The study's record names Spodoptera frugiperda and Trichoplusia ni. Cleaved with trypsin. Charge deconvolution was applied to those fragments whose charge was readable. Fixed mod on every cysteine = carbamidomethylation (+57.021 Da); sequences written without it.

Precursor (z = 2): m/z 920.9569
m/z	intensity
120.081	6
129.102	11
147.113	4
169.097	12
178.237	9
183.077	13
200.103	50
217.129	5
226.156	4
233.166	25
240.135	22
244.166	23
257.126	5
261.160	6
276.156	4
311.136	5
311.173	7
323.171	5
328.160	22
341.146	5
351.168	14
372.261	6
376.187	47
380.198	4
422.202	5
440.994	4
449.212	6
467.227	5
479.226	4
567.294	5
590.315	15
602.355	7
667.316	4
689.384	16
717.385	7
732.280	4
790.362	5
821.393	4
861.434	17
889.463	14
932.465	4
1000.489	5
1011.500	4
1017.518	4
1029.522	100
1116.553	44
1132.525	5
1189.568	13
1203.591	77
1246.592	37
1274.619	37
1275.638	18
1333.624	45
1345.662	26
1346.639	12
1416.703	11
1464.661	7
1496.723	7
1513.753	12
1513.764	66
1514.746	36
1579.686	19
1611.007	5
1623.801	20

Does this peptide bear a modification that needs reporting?
No, there is none to report.

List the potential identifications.
AQQPAAASSPAGDVNSLEK
Match confidence: 0.99

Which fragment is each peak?
1029.52 [y10], 1203.59 [y12], 200.10 [b2], 1116.55 [y11], 1274.62 [y13], 1345.66 [y14], 328.16 [b3], 240.14 [PAA internal], 1623.80 [y17-18], 861.43 [y8], 689.38 [y6], 590.32 [y5], 183.08 [b2-17], 169.10 [PA internal], 1513.75 [y16], 1416.70 [y15], 129.10 [y1-18], 311.17 [PAAA internal], 1496.72 [y16-17], 567.29 [b6], 341.15 [PAGD internal], 257.13 [QQ internal], 311.14 [b3-17], 147.11 [y1], 276.16 [y2], 479.23 [b5-17], 1011.50 [y10-18], 932.47 [y9]